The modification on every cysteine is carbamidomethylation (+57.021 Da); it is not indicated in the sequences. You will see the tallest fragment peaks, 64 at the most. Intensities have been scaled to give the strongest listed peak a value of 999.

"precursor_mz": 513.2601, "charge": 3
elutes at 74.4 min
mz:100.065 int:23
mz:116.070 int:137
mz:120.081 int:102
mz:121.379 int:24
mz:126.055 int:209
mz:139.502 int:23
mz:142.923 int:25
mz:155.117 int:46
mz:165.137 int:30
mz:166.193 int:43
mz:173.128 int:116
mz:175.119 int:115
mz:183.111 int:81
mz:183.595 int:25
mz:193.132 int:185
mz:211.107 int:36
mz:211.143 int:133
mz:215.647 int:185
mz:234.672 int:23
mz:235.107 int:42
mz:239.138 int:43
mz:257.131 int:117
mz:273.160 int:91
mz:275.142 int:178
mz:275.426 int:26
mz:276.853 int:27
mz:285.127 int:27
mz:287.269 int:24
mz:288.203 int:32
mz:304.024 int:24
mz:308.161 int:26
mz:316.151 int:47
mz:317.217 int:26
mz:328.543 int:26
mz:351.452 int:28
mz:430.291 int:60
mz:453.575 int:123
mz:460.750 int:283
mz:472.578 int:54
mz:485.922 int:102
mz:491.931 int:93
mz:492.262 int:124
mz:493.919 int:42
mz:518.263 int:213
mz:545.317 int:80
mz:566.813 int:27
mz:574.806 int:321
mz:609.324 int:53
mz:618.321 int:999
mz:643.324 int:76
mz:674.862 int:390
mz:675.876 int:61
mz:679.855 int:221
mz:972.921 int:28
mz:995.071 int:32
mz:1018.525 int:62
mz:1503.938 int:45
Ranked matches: {"(ac)-M(ox)LSLDFLDDVRR": "99%"}
Elemental formula: C66H108N18O22S
Monoisotopic mass: 1536.7606 Da
Error: -1.4 ppm
Intensity explained: 54%
Cleavages seen: 8 of 11
Taxon: Homo sapiens
Marked peaks: 175.12 = y1 +R, 430.29 = y3 +VR, 215.65 = y3^2, 545.32 = y4 +D, 273.16 = y4^2, 460.75 = y7^2 +FLD, 518.26 = y8^2 +D, 574.81 = y9^2 +L, 618.32 = y10^2 +S, 674.86 = y11^2 +L, 239.14 = b2-64, 285.13 = b2-18, 275.14 = a2, 316.15 = SLD internal, 120.08 = Imm-F

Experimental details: Derived from Homo sapiens. The proteins had been digested by trypsin. Fragmentation method: HCD.